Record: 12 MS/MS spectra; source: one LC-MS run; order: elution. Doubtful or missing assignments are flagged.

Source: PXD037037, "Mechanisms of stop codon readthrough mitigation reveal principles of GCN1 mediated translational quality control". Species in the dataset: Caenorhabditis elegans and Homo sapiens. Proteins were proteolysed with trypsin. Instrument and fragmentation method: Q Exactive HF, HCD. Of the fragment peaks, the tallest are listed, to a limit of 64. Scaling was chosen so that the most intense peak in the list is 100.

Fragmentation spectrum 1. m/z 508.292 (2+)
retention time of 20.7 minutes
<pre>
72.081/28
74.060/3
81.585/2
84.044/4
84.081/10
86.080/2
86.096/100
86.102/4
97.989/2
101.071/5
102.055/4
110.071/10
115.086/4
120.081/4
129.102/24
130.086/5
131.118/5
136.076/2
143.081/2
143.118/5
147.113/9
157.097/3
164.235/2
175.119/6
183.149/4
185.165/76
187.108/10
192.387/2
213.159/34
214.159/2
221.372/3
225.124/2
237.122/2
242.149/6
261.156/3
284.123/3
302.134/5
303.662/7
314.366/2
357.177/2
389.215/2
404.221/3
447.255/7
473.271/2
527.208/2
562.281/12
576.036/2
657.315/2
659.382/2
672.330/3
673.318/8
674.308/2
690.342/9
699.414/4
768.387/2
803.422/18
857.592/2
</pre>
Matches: {"LVIQDK[+58.0055]NK": "favoured"}
Measured neutral mass: 1014.569 Da
Peaks accounted for: immonium V = 72.081; immonium Q-NH3 = 84.044; immonium K-NH3 = 84.081; immonium L/I = 86.096; immonium Q = 101.071; y1-H2O = 129.102; y1-NH3 = 130.086; y1 = 147.113; a2 = 185.165; b2 = 213.159; int(IQ) = 242.149; y2 = 261.156; int(DK[+58.0055]) = 302.134; int(IQD) = 357.177; y3 = 447.255; y4 = 562.281; y5-H2O = 672.330; y5-NH3 = 673.318; y5 = 690.342; y6 = 803.422

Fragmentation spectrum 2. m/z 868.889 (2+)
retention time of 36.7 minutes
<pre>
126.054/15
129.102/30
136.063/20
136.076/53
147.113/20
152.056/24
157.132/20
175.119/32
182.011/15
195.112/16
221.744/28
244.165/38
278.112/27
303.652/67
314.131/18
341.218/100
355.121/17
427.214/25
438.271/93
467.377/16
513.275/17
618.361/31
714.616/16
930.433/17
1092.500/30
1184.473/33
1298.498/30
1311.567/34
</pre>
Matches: {"YNQTHYDFDNPPPK as its M+1 isotope": "secure"}
Measured neutral mass: 1735.763 Da (M+1 peak)
Peaks accounted for: y1-H2O = 129.102; immonium Y = 136.076; y1 = 147.113; int(PP) = 195.112; y2 = 244.165; b2 = 278.112; y3 = 341.218; y4 = 438.271; y9 = 1092.500; b9 = 1184.473; b10 = 1298.498

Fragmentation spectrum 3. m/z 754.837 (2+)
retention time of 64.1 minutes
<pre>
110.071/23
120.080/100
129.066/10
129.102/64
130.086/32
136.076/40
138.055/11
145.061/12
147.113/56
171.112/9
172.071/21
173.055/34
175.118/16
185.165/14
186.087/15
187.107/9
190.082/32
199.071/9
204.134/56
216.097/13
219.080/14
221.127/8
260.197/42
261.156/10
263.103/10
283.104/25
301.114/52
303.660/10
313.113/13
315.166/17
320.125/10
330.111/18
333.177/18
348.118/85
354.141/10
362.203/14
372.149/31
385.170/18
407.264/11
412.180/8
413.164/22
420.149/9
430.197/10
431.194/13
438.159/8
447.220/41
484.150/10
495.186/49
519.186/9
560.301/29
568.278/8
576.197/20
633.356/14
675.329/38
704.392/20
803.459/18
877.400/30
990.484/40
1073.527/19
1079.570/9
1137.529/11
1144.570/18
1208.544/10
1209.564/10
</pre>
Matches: {"DGQAM[+15.9949]LW[+15.9949]DLNEGK": "probable"}
Measured neutral mass: 1507.659 Da
Peaks accounted for: y1-H2O = 129.102; y1-NH3 = 130.086; a2 = 145.061; y1 = 147.113; b2 = 173.055; y2-NH3 = 187.107; y2 = 204.134; b3-H2O = 283.104; b3 = 301.114; y3-H2O = 315.166; y3 = 333.177; b4-H2O = 354.141; b4 = 372.149; y4-NH3 = 430.197; int(LW[+15.9949]D) = 431.194; y4 = 447.220; b5 = 519.186; y5 = 560.301; y6 = 675.329; y7 = 877.400; y8 = 990.484; y9-CH4SO = 1073.527; y9 = 1137.529

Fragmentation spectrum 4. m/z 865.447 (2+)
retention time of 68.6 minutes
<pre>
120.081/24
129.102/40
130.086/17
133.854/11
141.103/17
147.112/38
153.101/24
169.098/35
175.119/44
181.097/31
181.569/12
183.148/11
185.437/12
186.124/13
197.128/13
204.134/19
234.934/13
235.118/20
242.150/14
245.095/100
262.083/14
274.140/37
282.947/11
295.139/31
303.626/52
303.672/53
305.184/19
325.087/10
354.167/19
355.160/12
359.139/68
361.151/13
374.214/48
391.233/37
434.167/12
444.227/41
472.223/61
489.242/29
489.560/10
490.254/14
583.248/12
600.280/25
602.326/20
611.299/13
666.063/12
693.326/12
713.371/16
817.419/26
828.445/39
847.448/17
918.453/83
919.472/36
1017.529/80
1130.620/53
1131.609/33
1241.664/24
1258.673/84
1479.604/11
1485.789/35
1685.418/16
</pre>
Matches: {"PM[+15.9949]NIQLVTSQIDAQR": "secure"}
Measured neutral mass: 1728.879 Da
Peaks accounted for: y1 = 175.119; b2-CH4SO = 181.097; int(IQ) = 242.150; b2 = 245.095; int(M[+15.9949]N) = 262.083; b3-CH4SO = 295.139; b3 = 359.139; y3 = 374.214; a4 = 444.227; b4 = 472.223; y4 = 489.242; b5-NH3 = 583.248; b5 = 600.280; y5 = 602.326; b6 = 713.371; y7 = 817.419; y8 = 918.453; y9 = 1017.529; y10 = 1130.620; b11 = 1241.664; y11 = 1258.673; y13 = 1485.789

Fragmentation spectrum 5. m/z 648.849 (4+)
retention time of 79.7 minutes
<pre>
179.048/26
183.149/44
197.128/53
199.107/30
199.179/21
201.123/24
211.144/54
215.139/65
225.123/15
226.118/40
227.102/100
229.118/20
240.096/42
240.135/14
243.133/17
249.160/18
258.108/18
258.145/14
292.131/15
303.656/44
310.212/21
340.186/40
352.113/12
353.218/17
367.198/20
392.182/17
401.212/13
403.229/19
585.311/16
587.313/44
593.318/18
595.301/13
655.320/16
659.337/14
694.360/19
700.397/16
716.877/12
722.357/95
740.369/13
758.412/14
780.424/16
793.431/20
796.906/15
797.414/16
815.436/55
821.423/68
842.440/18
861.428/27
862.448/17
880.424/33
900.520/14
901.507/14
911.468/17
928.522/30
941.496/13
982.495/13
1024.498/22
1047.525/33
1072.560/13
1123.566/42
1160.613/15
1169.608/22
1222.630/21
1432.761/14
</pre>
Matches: {"GHRIEEVPELPLVVEDK[+57.0215]VEGYK": "favoured"}
Measured neutral mass: 2591.367 Da
Peaks accounted for: int(PLV) = 310.212; int(PEL) = 340.186; y3 = 367.198; b5 = 593.318; y5 = 595.301; a6 = 694.360; y12++ = 716.877; b6 = 722.357; y6 = 780.424; a7 = 793.431; b7 = 821.423; y8 = 1024.498; b9 = 1047.525; y9 = 1123.566; b10 = 1160.613; y10 = 1222.630; y12 = 1432.761

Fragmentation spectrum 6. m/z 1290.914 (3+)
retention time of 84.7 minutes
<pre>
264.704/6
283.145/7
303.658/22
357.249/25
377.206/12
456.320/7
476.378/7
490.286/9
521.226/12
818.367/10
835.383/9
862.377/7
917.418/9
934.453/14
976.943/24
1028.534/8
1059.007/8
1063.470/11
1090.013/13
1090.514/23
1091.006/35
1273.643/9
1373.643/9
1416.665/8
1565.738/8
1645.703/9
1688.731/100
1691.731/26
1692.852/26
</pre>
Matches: {"IN[+0.9840]NLTESDQGEYVC[+57.0215]EISGEGGTSKTNLQFM[+15.9949]GQAFK as its M+1 isotope": "outside chance", "INN[+0.9840]LTESDQGEYVC[+57.0215]EISGEGGTSKTNLQFM[+15.9949]GQAFK as its M+1 isotope": "outside chance", "INNLTESDQGEYVC[+57.0215]EISGEGGTSKTN[+0.9840]LQFM[+15.9949]GQAFK as its M+1 isotope": "outside chance"}
Measured neutral mass: 3869.720 Da (M+1 peak)
Peaks accounted for, assuming the first: y20++ = 1059.007

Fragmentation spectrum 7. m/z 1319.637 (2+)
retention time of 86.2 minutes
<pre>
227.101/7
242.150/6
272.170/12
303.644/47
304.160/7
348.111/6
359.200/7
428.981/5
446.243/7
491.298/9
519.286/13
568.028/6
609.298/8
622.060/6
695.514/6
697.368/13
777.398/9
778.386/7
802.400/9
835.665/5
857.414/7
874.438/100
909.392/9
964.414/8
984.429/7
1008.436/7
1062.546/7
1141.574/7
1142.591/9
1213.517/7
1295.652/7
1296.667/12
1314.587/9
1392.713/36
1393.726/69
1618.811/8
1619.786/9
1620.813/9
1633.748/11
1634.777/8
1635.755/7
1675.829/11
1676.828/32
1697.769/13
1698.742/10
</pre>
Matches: {"ETIQ[+0.9840]GTGSWGPEPPGPGIPPAYSSPR as its M+2 isotope": "uncertain", "ETIQGTGSWGPEPPGPGIPPAYSSPR as its M+3 isotope": "uncertain"}
Measured neutral mass: 2637.259 Da (M+2 peak)
Peaks accounted for, assuming the first: y2 = 272.170; y3 = 359.200; int(PPGPGI) = 519.286; y5 = 609.298; y8-NH3 = 857.414; y8 = 874.438; y11 = 1141.574; y13 = 1295.652; y14 = 1392.713; y14 isotope = 1393.726; y16 = 1618.811; y17 = 1675.829; y17 isotope = 1676.828

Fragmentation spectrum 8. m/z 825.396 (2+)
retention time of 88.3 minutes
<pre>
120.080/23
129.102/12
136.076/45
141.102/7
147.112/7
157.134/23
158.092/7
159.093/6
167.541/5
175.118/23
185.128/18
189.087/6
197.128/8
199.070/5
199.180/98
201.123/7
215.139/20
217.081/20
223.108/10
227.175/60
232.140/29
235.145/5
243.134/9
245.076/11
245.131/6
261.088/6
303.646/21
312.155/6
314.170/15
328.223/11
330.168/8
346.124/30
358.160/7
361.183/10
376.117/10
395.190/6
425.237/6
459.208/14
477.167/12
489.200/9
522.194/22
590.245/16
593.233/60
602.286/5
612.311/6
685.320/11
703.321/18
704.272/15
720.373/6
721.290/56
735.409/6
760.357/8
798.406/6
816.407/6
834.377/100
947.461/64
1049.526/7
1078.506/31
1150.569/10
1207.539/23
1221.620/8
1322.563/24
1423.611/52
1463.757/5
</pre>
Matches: no peptide assigned
Measured neutral mass: 1648.777 Da

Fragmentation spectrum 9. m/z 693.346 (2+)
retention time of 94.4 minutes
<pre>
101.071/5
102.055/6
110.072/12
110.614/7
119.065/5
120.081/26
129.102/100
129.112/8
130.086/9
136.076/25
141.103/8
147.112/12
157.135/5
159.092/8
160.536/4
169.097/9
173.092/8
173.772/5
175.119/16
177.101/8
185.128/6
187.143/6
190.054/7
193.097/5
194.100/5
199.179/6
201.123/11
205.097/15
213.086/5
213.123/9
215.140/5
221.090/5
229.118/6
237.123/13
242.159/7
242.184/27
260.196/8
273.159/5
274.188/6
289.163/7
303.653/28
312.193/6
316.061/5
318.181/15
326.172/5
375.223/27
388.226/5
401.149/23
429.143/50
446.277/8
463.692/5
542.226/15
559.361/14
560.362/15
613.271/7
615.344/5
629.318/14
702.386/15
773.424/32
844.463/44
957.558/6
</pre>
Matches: {"C[+39.9949]GDLLAASQVVNR": "favoured"}
Measured neutral mass: 1384.677 Da
Peaks accounted for: immonium Q = 101.071; immonium R = 129.112; y1 = 175.119; y2 = 289.163; b3 = 316.061; y3 = 388.226; a4 = 401.149; b4 = 429.143; b5 = 542.226; b6 = 613.271; y6 = 702.386; y7 = 773.424; y8 = 844.463; y9 = 957.558

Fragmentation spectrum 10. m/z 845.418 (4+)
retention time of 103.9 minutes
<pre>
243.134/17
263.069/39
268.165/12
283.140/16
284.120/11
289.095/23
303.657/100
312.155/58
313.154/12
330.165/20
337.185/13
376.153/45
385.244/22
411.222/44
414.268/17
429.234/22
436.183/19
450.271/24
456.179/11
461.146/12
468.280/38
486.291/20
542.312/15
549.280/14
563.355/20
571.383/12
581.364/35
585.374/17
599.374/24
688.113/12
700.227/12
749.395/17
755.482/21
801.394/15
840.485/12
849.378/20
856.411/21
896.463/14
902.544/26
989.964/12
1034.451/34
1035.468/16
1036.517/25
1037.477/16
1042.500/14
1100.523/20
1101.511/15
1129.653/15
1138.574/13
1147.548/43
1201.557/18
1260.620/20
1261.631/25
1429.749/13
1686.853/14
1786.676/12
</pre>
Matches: {"C[+57.0215]QGDGVSYEETTIPRPSAYHNLFGLPLISR as its M+1 isotope": "uncertain", "C[+57.0215]QGDGVSYEETTIPRPSAYHN[+0.9840]LFGLPLISR": "outside chance"}
Measured neutral mass: 3377.643 Da (M+1 peak)
Peaks accounted for, assuming the first: b2 = 289.095; b4 = 461.146; y5 = 585.374; y7 = 755.482; y8 = 902.544; y10 = 1129.653

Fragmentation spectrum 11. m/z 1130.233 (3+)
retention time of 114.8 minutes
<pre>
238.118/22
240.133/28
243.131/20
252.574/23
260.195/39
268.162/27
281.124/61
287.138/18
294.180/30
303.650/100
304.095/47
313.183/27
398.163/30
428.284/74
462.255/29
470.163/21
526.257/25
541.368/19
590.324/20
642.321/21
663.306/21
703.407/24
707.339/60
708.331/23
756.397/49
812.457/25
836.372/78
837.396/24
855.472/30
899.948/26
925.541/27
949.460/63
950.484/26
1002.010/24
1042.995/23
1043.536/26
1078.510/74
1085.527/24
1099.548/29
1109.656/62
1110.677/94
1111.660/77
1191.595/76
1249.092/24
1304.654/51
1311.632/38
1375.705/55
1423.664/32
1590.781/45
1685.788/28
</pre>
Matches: {"IVKPNGEK[+58.0055]PDEFESGISQALLELEMNSDLK": "outside chance", "IVK[+58.0055]PNGEKPDEFESGISQALLELEMNSDLK": "outside chance"}
Measured neutral mass: 3387.677 Da
Peaks accounted for, assuming the first: y2 = 260.195; b5-NH3++ = 268.162; int(QAL) = 313.183; int(PNGE) = 398.163; y4 = 462.255; y6 = 707.339; y7 = 836.372; b16++ = 899.948; y8 = 949.460; b19++ = 1042.995; y9 = 1078.510; b20++ = 1099.548; y10 = 1191.595; y11 = 1304.654; y12 = 1375.705; y14 = 1590.781; b15 = 1685.788

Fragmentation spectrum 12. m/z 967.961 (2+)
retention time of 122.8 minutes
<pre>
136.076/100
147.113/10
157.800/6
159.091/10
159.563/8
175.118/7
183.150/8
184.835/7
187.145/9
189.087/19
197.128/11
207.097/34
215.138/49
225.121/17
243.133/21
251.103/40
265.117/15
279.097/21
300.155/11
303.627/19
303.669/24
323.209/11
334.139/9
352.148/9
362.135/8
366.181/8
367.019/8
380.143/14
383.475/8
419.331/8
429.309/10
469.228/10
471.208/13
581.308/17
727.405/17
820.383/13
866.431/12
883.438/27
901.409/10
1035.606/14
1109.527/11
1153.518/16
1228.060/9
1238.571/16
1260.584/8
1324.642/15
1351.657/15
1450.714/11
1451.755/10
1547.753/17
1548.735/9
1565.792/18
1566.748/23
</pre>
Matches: {"EIGLWFHPEELVDYTS": "secure"}
Measured neutral mass: 1933.907 Da
Peaks accounted for: immonium Y = 136.076; immonium W = 159.091; y2-H2O = 189.087; y2 = 207.097; a2 = 215.138; b2-H2O = 225.121; b2 = 243.133; int(DY-CO) = 251.103; int(YT) = 265.117; int(DY) = 279.097; b3 = 300.155; y3-H2O = 352.148; int(DYT) = 380.143; int(PEEL) = 469.228; int(WFH) = 471.208; b5-H2O = 581.308; b7 = 883.438; b9 = 1109.527; b10 = 1238.571; b11 = 1351.657; b12 = 1450.714; b13-H2O = 1547.753; b13 = 1565.792